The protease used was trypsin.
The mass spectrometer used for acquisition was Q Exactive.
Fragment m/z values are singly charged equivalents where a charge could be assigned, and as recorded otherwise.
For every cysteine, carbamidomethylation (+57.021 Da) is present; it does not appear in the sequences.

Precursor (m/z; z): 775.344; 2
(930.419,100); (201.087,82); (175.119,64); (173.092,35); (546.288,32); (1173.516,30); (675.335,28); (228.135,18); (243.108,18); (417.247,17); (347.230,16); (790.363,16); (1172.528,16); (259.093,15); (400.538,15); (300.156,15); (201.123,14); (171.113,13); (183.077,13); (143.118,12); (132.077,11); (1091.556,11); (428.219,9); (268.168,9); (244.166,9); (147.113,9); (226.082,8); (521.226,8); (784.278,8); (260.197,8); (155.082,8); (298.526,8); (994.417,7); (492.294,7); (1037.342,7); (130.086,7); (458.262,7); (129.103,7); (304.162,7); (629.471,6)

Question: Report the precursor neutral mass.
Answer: That works out to 1548.673 Da: (m/z − 1.00728) × 2.

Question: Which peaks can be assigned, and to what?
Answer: 175.12 y1 +R; 304.16 y2 +E; 417.25 y3 +L; 546.29 y4 +E; 675.34 y5 +E; 790.36 y6 +D; 994.42 y8 +GM[+15.9949]; 201.09 b2 +EA; 428.22 b4 +IN; 930.42 y8-CH4SO; 183.08 b2-H2O; 173.09 a2; 228.14 int. IN; 243.11 int. NQ; 259.09 int. EE

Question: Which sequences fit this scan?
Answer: EAINQGM[+15.9949]DEELER
Confidence: confident

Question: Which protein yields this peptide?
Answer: Pyruvate dehydrogenase E1 component subunit beta, mitochondrial (Pdhb, Q9D051), residues 37 to 49.

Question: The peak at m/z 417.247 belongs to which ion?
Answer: You are looking at y3 at m/z 417.247, which corresponds to the last 3 residues (LER), charge 1+.

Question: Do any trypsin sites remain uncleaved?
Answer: No site was missed.